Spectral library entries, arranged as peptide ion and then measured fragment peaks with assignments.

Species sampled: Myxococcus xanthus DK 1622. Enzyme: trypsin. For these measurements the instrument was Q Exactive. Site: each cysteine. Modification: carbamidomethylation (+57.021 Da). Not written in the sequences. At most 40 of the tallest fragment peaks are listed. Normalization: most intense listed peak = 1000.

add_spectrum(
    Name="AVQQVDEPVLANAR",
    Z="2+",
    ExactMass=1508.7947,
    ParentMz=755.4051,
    peak_list={110.072: 202, 120.081: 101, 129.103: 198, 136.076: 53, 143.118: (344, "a2"), 146.092: 117, 171.113: (280, "b2"), 175.119: (228, "y1"), 197.128: (92, "internal PV"), 223.155: 610, 228.136: (73, "internal VQ"), 239.114: 153, 240.098: 308, 245.076: (98, "internal DE"), 251.150: 493, 257.124: (431, "internal QQ"), 299.172: (328, "b3"), 316.198: 52, 339.166: 119, 343.199: 49, 356.193: (131, "internal VQQ"), 360.197: (131, "y3"), 427.229: (285, "b4"), 431.236: (200, "y4"), 447.209: 232, 453.207: 50, 454.197: 47, 496.743: 95, 526.298: (87, "b5"), 544.323: (163, "y5"), 661.347: (240, "y12-H2O++"), 740.440: (928, "y7"), 869.481: (362, "y8"), 870.497: 49, 984.511: (1000, "y9"), 1083.577: (534, "y10"), 1161.499: 109, 1211.632: (333, "y11"), 1260.607: 735, 1261.594: 147}
)
Estimated confidence: 99%

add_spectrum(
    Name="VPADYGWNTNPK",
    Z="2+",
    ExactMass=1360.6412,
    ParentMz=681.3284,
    peak_list={110.072: 224, 120.081: 132, 129.103: (361, "y1-H2O"), 130.086: (111, "y1-NH3"), 136.076: (157, "Y immonium"), 141.102: (681, "internal PA-CO"), 147.113: (262, "y1"), 159.092: (105, "W immonium"), 169.097: (725, "internal PA"), 169.134: (538, "a2"), 173.129: 378, 175.119: 364, 197.128: (561, "b2"), 201.123: 369, 226.155: (192, "y2-H2O"), 234.145: 221, 244.166: (750, "y2"), 268.165: (132, "b3"), 284.124: (1000, "internal PAD"), 330.171: 165, 339.203: 121, 341.183: (113, "y3-NH3"), 358.208: (185, "y3"), 383.192: (167, "b4"), 419.193: 269, 438.271: 117, 447.187: (206, "internal PADY"), 459.256: (176, "y4"), 467.778: 156, 573.303: (203, "y5"), 631.794: (962, "y11++"), 698.420: 142, 759.385: (161, "y6"), 816.401: (709, "y7"), 934.545: 224, 979.461: (509, "y8"), 1094.494: (651, "y9"), 1162.646: 112, 1165.526: (755, "y10"), 1262.576: (192, "y11")}
)
Estimated confidence: 99%

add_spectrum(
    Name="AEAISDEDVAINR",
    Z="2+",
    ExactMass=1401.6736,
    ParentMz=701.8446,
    peak_list={101.072: 90, 102.056: (132, "E immonium"), 129.102: 199, 130.087: 81, 141.066: 99, 143.118: 112, 147.113: 151, 157.134: (411, "internal AI-CO"), 159.076: 89, 173.093: (189, "a2"), 173.129: (288, "internal IS-CO"), 175.120: (274, "y1"), 185.129: (131, "internal AI"), 187.071: 224, 201.087: (845, "b2"), 201.124: (138, "internal IS"), 256.093: 276, 272.124: (856, "b3"), 274.104: 339, 275.171: 92, 289.161: (124, "y2"), 315.167: 117, 322.055: 77, 341.181: 193, 357.214: 122, 362.204: 312, 473.286: (167, "y4"), 525.268: 224, 572.348: (202, "y5"), 596.304: 251, 687.379: (101, "y6"), 695.370: 122, 816.416: (149, "y7"), 887.383: 256, 931.447: (165, "y8"), 998.414: 84, 1016.415: 374, 1018.481: (1000, "y9"), 1131.554: (167, "y10"), 1202.591: (122, "y11")}
)
Estimated confidence: 99%

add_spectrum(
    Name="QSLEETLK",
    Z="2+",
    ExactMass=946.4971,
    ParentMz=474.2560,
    peak_list={70.066: 157, 72.082: 206, 74.061: (118, "T immonium"), 84.045: (142, "E-H2O immonium"), 84.081: (123, "K-NH3 immonium"), 86.097: (1000, "L/I immonium"), 101.071: (115, "a1"), 102.055: (84, "E immonium"), 104.053: 113, 110.072: 78, 129.102: (197, "y1-H2O"), 130.086: (135, "y1-NH3"), 136.076: 48, 143.118: 48, 147.113: (269, "y1"), 157.133: 74, 158.102: 50, 171.076: 58, 173.128: (61, "internal SL-CO"), 175.119: 203, 185.164: 52, 187.108: 51, 199.071: (48, "b2-NH3"), 201.123: (47, "internal SL"), 203.121: 211, 231.116: 58, 241.081: 48, 243.134: (55, "internal LE"), 260.197: (81, "y2"), 361.245: (59, "y3"), 464.750: 107, 465.251: (261, "prec-H2O++"), 490.286: (99, "y4"), 503.338: 52, 601.320: (67, "y5-H2O"), 619.330: (137, "y5"), 652.292: 48, 689.401: 64, 717.388: 116, 732.410: (88, "y6")}
)
Estimated confidence: 99%